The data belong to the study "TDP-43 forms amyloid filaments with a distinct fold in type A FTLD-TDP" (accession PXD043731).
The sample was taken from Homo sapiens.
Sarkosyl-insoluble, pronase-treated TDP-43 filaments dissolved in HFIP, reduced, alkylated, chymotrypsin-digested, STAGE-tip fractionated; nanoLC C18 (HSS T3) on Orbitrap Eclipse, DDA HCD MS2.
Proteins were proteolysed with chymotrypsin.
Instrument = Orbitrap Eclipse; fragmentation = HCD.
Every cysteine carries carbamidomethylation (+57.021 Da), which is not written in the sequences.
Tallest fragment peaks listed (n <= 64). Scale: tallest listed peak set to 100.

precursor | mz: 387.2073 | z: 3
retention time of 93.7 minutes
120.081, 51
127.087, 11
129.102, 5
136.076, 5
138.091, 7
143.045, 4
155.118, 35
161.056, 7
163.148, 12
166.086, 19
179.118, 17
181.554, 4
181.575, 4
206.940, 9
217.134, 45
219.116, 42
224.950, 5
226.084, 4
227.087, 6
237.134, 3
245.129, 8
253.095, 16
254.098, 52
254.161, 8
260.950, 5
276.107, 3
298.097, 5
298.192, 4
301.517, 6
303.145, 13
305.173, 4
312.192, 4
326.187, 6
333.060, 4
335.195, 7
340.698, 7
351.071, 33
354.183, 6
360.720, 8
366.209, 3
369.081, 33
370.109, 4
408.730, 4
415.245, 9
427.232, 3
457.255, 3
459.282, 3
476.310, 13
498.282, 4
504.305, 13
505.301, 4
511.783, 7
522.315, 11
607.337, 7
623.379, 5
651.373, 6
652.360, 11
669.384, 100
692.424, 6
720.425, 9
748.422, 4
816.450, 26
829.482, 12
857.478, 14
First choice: M[+15.9949]VPFPRLHF
Confidence: 0.95
Mods: oxidation on M1 | Formula: C56H82N14O11S | Precursor error: -0.6 ppm | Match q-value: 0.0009 | Observed mass: 1158.600 Da | Cleavage: one end was not made by the enzyme | Stretches of unproven order: M1-V2, P5-L7
Matched peaks: 669.384 is y5, 120.081 is imm. F, 219.116 is a2, 816.450 is y6, 166.086 is y1, 857.478 is b7, 303.145 is y2, 504.305 is int(PRLH), 652.360 is y5-NH3, 335.195 is y5++, 408.730 is y6++, 305.173 is y7+++, 498.282 is y8-NH3++, 748.422 is int(PFPRLH), 457.255 is y7++, 427.232 is b4-CH4SO